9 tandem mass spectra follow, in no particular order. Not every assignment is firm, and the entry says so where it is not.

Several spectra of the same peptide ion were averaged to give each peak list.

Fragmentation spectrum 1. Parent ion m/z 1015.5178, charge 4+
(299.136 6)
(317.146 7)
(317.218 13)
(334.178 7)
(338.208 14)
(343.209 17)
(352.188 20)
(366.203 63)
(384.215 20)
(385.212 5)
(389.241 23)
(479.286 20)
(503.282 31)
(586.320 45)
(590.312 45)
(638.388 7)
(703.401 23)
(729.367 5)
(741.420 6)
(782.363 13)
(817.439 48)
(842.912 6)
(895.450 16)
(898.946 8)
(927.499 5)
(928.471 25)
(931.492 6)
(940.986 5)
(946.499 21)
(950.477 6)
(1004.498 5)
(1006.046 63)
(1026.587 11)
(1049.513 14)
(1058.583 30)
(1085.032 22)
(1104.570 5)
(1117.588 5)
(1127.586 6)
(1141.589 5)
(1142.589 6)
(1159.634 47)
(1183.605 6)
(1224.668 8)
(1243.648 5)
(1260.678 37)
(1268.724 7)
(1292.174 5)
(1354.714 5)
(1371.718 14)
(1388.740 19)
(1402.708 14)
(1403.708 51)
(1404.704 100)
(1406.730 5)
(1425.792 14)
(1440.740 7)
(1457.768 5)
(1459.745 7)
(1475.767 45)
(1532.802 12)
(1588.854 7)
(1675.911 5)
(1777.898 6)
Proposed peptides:
1) LSAC(cam)HNVLFTGHQ(deam)AFLTAEALTSISQTTLQNLSNLEK	low
2) LSAC(cam)HN(deam)VLFTGHQAFLTAEALTSISQTTLQNLSNLEK	very low
3) LSAC(cam)HNVLFTGHQAFLTAEALTSISQ(deam)TTLQNLSNLEK	very low
Localization is not certain.
Explained peaks under the best match: 299.136 [int. SQT-H2O]; 317.146 [int. SQT]; 385.212 [int. AEAL]; 389.241 [y3]; 503.282 [y4]; 590.312 [y5]; 703.401 [y6]; 782.363 [b7]; 817.439 [y7]; 842.912 [b15++]; 895.450 [b8]; 927.499 [y8-H2O]; 928.471 [y8-NH3]; 1058.583 [y9]; 1142.589 [y10-NH3]; 1159.634 [y10]; 1183.605 [b22-H2O++]; 1243.648 [y11-NH3]; 1260.678 [y11]; 1371.718 [y12-NH3]; 1388.740 [y12]; 1457.768 [y13-H2O]; 1475.767 [y13]; 1588.854 [y14]; 1675.911 [y15]

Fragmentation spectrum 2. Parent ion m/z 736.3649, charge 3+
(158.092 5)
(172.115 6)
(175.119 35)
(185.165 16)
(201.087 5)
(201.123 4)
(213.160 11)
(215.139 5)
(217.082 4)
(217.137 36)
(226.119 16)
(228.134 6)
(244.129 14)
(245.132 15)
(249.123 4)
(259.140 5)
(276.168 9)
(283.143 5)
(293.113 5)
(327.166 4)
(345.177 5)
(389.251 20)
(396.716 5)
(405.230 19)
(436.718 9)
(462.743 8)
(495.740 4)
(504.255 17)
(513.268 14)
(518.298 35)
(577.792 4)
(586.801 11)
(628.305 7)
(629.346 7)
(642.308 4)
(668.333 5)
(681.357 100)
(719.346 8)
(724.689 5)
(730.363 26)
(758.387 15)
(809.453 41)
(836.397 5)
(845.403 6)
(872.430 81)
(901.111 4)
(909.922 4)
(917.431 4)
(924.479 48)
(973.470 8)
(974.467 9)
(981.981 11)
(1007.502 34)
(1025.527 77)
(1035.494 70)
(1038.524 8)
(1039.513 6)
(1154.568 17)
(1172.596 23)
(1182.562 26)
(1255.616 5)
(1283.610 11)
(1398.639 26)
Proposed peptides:
1) MIIRDENYFTDKYELTR	very high
Monoisotopic mass: 2206.0729 Da; Matched intensity: 87%; Bond coverage: 14 of 16
Explained peaks: 158.092 [y1-NH3]; 175.119 [y1]; 215.139 [int. LT]; 217.082 [int. TD]; 217.137 [a2]; 244.129 [int. DK]; 245.132 [b2]; 249.123 [int. FT]; 259.140 [y2-NH3]; 276.168 [y2]; 293.113 [int. YE]; 327.166 [int. TDK-H2O]; 345.177 [int. TDK]; 389.251 [y3]; 396.716 [y6-NH3++]; 405.230 [y6++]; 436.718 [b7++]; 462.743 [y7++]; 513.268 [y8++]; 518.298 [y4]; 577.792 [y9-H2O++]; 586.801 [y9++]; 629.346 [b5]; 642.308 [b10++]; 668.333 [y10++]; 681.357 [y5]; 730.363 [prec-H2O+++]; 758.387 [b6]; 809.453 [y6]; 836.397 [b13-H2O++]; 845.403 [b13++]; 872.430 [b7]; 909.922 [b14++]; 924.479 [y7]; 973.470 [y15-NH3++]; 981.981 [y15++]; 1007.502 [a8]; 1025.527 [y8]; 1035.494 [b8]; 1038.524 [y16++]; 1154.568 [a9]; 1172.596 [y9]; 1182.562 [b9]; 1255.616 [a10]; 1283.610 [b10]; 1398.639 [b11]

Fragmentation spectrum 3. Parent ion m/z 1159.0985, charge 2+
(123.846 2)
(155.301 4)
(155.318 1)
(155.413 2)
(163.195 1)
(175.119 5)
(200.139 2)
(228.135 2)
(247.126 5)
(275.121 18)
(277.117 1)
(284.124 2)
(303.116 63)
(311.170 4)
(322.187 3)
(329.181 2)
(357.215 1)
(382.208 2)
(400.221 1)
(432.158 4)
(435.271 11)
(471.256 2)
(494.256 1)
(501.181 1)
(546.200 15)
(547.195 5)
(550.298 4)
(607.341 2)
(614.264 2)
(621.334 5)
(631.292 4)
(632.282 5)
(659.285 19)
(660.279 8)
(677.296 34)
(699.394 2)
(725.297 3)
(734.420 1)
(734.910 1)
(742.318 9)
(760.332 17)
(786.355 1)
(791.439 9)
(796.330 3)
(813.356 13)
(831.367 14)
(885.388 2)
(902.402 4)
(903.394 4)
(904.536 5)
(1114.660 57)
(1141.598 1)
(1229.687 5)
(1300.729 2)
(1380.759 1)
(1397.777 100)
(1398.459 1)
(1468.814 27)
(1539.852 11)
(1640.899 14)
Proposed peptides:
1) (ac)-MFENITAAPADPILGLADLFR	very high
Monoisotopic mass: 2316.1824 Da; Matched intensity: 84%; Bond coverage: 14 of 20
Explained peaks: 175.119 [y1]; 200.139 [int. NI-CO]; 228.135 [int. NI]; 277.117 [int. FE]; 284.124 [int. PAD]; 303.116 [b2-H2O]; 311.170 [int. AAPA]; 322.187 [y2]; 329.181 [int. NIT]; 357.215 [int. ITAA]; 400.221 [int. NITA]; 432.158 [b3-H2O]; 435.271 [y3]; 494.256 [int. PADPI]; 546.200 [b4-H2O]; 547.195 [b4-H2O M+1]; 550.298 [y4]; 607.341 [int. PADPIL]; 621.334 [y5]; 659.285 [b5-H2O]; 660.279 [b5-H2O M+1]; 677.296 [b5]; 699.394 [y13++]; 734.420 [y6]; 734.910 [y14++]; 760.332 [b6-H2O]; 791.439 [y7]; 831.367 [b7-H2O]; 902.402 [b8-H2O]; 903.394 [b8-NH3]; 1114.660 [y10]; 1229.687 [y11]; 1300.729 [y12]; 1380.759 [y13-NH3]; 1397.777 [y13]; 1468.814 [y14]; 1539.852 [y15]; 1640.899 [y16]

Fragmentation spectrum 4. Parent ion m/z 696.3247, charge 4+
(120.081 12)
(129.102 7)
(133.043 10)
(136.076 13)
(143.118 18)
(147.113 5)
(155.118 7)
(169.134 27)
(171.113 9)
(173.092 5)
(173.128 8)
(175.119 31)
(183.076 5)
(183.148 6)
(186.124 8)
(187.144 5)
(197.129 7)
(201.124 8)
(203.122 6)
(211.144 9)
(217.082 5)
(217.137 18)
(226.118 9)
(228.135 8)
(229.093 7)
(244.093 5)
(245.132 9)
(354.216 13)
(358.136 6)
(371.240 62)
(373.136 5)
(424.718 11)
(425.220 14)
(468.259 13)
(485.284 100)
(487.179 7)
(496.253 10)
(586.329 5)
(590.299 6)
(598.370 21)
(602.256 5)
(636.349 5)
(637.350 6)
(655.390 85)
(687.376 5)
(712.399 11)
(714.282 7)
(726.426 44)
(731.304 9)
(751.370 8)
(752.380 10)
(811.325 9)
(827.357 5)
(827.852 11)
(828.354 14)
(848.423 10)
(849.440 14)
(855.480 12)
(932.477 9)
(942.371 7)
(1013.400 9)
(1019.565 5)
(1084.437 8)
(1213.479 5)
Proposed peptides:
1) LMNNEEISEEAQHEMAAEAGINPVR	high
Monoisotopic mass: 2781.2698 Da; Matched intensity: 67%; Bond coverage: 10 of 24
Explained peaks: 143.118 [int. GI-CO]; 169.134 [int. PV-CO]; 171.113 [int. GI]; 173.128 [int. IS-CO]; 175.119 [y1]; 186.124 [y3++]; 197.129 [int. PV]; 201.124 [int. IS]; 217.082 [int. SE]; 217.137 [a2]; 228.135 [int. IN]; 229.093 [int. NN]; 244.093 [int. NE]; 245.132 [b2]; 354.216 [y3-NH3]; 358.136 [int. NNE]; 371.240 [y3]; 373.136 [int. NEE]; 468.259 [y4-NH3]; 485.284 [y4]; 487.179 [int. NNEE]; 598.370 [y5]; 602.256 [b5]; 655.390 [y6]; 714.282 [b6-NH3]; 726.426 [y7]; 731.304 [b6]; 827.357 [b7-NH3]; 827.852 [b14++]; 828.354 [b14++ M+1]

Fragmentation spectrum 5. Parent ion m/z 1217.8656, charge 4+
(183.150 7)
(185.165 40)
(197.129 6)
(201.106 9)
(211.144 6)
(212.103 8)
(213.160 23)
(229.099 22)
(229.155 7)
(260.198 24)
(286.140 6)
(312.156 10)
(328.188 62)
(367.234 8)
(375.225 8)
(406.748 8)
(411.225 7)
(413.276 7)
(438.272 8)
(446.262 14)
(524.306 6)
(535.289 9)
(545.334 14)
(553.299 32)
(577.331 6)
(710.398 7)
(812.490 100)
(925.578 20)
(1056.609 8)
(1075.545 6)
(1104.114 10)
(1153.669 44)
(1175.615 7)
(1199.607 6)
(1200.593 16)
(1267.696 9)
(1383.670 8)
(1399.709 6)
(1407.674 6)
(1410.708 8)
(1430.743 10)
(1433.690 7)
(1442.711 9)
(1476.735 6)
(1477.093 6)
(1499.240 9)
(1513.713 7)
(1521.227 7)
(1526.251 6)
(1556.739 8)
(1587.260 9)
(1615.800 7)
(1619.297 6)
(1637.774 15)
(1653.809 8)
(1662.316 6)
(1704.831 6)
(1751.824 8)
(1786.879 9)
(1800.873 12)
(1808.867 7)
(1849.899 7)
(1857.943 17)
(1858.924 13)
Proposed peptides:
1) LVDITMTQN(deam)QITYDRLNVTLTRDDVMGESLYN(deam)PMLPGIVADLK	low
2) LVDITMTQNQITYDRLN(deam)VTLTRDDVMGESLYN(deam)PMLPGIVADLK	very low
3) LVDITMTQN(deam)QITYDRLN(deam)VTLTRDDVMGESLYNPMLPGIVADLK	very low
Localization is not certain.
Explained peaks under the best match: 183.150 [int. LP-CO]; 185.165 [a2]; 201.106 [int. PM-CO]; 211.144 [int. LP]; 213.160 [b2]; 229.099 [int. PM]; 260.198 [y2]; 286.140 [int. VAD]; 328.188 [b3]; 367.234 [int. PGIV]; 375.225 [y3]; 406.748 [y8++]; 438.272 [int. PGIVA]; 446.262 [y4]; 524.306 [b5-H2O]; 545.334 [y5]; 553.299 [int. PGIVAD]; 812.490 [y8]; 925.578 [y9]; 1056.609 [y10]; 1153.669 [y11]; 1476.735 [y39+++]; 1477.093 [y39+++ M+1]; 1526.251 [b26++]; 1619.297 [b28++]; 1637.774 [b14]; 1653.809 [b29-H2O++]; 1800.873 [b31++]; 1849.899 [b32-NH3++]

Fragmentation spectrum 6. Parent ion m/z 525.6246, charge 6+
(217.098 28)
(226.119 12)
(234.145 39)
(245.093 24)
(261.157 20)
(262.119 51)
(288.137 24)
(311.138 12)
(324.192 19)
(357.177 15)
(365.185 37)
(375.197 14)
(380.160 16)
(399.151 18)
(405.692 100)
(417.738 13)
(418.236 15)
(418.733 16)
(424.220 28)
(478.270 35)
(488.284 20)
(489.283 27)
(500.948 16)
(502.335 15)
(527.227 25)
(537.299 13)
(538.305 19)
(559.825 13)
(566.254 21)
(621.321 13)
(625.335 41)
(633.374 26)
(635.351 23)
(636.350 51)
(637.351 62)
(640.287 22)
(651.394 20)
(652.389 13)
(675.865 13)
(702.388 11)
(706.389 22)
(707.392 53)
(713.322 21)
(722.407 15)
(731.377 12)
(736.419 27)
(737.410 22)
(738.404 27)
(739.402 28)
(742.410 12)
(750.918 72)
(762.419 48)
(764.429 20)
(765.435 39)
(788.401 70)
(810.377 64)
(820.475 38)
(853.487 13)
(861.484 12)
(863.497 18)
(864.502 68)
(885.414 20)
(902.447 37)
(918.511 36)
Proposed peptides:
1) LQPDEGVDIQVLNKVPGLDHKHNLQITK	high
Monoisotopic mass: 3147.7040 Da; Matched intensity: 16%; Bond coverage: 7 of 27
Explained peaks: 418.236 [y7-H2O++]; 418.733 [y7-NH3++]; 500.948 [y13+++]; 559.825 [y9++]; 566.254 [b5-NH3]; 640.287 [b6]; 652.389 [y17+++]; 702.388 [y12++]; 742.410 [y13-NH3++]; 750.918 [y13++]; 853.487 [y7]; 864.502 [y15++]

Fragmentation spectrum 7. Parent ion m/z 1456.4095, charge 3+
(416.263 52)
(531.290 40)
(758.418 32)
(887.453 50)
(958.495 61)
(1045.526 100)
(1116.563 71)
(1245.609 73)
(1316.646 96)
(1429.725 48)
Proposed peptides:
1) LLIN(deam)GELVSGEGEKQPVYN(deam)PATGDVLLEIAEASAEQVDAAVR	low
Explained peaks: 416.263 [y4]; 531.290 [y5]; 758.418 [y7]; 887.453 [y8]; 958.495 [y9]; 1045.526 [y10]; 1116.563 [y11]; 1245.609 [y12]; 1316.646 [y13]; 1429.725 [y14]

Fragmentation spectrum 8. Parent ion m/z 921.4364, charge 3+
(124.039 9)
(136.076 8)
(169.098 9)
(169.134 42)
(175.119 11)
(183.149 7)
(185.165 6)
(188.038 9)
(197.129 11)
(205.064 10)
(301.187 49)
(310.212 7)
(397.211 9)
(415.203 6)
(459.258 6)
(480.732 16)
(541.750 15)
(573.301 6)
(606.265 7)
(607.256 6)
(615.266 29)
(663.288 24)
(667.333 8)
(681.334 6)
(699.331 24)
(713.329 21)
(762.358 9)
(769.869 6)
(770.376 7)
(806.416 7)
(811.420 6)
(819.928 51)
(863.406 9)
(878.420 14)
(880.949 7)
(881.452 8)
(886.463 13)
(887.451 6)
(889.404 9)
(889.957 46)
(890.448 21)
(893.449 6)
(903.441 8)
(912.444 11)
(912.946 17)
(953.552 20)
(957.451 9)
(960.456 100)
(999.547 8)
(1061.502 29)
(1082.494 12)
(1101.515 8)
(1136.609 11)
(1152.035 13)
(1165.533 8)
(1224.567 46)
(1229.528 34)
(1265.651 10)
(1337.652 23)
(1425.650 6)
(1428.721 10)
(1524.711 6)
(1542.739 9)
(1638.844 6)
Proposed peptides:
1) LVNNHLDEM(ox)M(ox)PVIYTPTVGAAC(cam)ER	very high
Monoisotopic mass: 2761.2874 Da; Matched intensity: 50%; Bond coverage: 12 of 23
Explained peaks: 136.076 [imm. Y]; 169.134 [int. PV-CO]; 175.119 [y1]; 185.165 [a2]; 197.129 [int. PV]; 310.212 [int. PVI]; 480.732 [y9++]; 541.750 [b9++]; 606.265 [y5]; 615.266 [b10++]; 663.288 [y6]; 713.329 [b12++]; 762.358 [y7]; 769.869 [b13++]; 770.376 [b13++ M+1]; 806.416 [b7]; 863.406 [y8]; 960.456 [y9]; 1061.502 [y10]; 1082.494 [b9]; 1165.533 [b10-CH4SO]; 1224.567 [y11]; 1229.528 [b10]; 1337.652 [y12]; 1425.650 [b12]

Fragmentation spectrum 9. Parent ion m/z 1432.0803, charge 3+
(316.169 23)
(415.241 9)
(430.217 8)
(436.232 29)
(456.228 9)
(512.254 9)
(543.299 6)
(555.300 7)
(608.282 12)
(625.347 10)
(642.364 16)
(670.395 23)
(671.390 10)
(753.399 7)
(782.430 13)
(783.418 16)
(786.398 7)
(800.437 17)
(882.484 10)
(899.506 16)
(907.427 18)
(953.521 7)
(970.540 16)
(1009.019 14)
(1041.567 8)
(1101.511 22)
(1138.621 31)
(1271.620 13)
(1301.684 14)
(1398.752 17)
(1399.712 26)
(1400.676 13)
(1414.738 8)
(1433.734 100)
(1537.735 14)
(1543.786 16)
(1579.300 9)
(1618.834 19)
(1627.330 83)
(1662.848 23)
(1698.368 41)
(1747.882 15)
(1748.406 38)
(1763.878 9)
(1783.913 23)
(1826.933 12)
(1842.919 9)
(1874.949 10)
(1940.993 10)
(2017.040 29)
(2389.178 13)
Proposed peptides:
1) MALVNLSAVAAPAGTMPVVLGAGWPGVLLHEAVGHGLEGDFNR	high
Monoisotopic mass: 4293.2191 Da; Matched intensity: 67%; Bond coverage: 18 of 42
Explained peaks: 316.169 [b3]; 415.241 [b4]; 436.232 [y3]; 512.254 [b5-NH3]; 608.282 [y5]; 625.347 [b6-NH3]; 642.364 [b6]; 782.430 [b8-H2O]; 783.418 [b8-NH3]; 800.437 [b8]; 882.484 [b9-NH3]; 899.506 [b9]; 907.427 [y8]; 953.521 [b10-NH3]; 970.540 [b10]; 1009.019 [y19++]; 1041.567 [b11]; 1101.511 [y10]; 1138.621 [b12]; 1271.620 [y12]; 1398.752 [y27++]; 1400.676 [y13]; 1537.735 [y14]; 1618.834 [y32-NH3++]; 1627.330 [y32++]; 1662.848 [y33++]; 1698.368 [y34++]; 1747.882 [y35++]; 1748.406 [y35++ M+1]; 1763.878 [y16]; 1826.933 [y37++]; 1874.949 [y38-NH3++]; 2017.040 [y19]

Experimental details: The sample comes from Escherichia coli. The spectra were recorded with HCD fragmentation.